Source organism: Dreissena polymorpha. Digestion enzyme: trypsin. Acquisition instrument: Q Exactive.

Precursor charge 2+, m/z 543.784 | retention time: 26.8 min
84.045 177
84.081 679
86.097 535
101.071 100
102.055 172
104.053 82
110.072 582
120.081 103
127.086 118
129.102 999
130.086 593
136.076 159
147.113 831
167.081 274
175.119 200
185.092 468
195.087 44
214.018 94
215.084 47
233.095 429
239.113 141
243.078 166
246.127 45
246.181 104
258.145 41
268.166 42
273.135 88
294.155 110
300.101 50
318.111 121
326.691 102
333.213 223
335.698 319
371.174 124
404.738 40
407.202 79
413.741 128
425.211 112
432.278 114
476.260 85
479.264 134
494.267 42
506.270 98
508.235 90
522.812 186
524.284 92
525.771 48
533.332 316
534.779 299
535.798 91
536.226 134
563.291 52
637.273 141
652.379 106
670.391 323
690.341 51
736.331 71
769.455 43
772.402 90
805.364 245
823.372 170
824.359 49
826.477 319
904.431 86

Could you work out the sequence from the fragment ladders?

Precursor neutral mass is 1085.553 Da (m/z 543.784, charge state 2+).

y series, read from the C-terminus, beginning at water plus a proton (19.018):
y1 147.113: +128.095 = K
y2 246.181: +99.068 = V
y3 333.213: +87.032 = S
y4 432.278: +99.065 = V
y5 533.332: +101.054 = T
y6 670.391: +137.059 = H
y7 769.455: +99.064 = V
y8 826.477: +57.022 = G
What remains between the final y ion and the whole peptide (MH+)? 260.08 = possibly E + M (order not shown)

That gives <gap 260.08>GVHTVSVK; these steps do not settle the rest.

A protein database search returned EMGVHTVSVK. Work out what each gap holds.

The gap of 260.08 is EM, calculated 260.083.
Calculated mass 1085.554 Da; observed 1085.553 Da.

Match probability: 99%
Assigned peaks: 84.045 Imm-E-18, 84.081 Imm-K-17, 102.055 a1, 104.053 Imm-M, 110.072 Imm-H, 129.102 y1-18, 130.086 y1-17, 147.113 y1, 233.095 a2, 239.113 int. HT, 243.078 b2-18, 246.181 y2, 294.155 int. GVH, 300.101 b3-18, 318.111 b3, 326.691 y6-18^2, 333.213 y3, 335.698 y6^2, 404.738 y8-18^2, 413.741 y8^2, 425.211 int. HTVS, 432.278 y4, 479.264 y9^2, 533.332 y5, 534.779 prec-18^2, 536.226 b5-18, 637.273 b6-18, 652.379 y6-18, 670.391 y6, 769.455 y7, 823.372 b8-18, 826.477 y8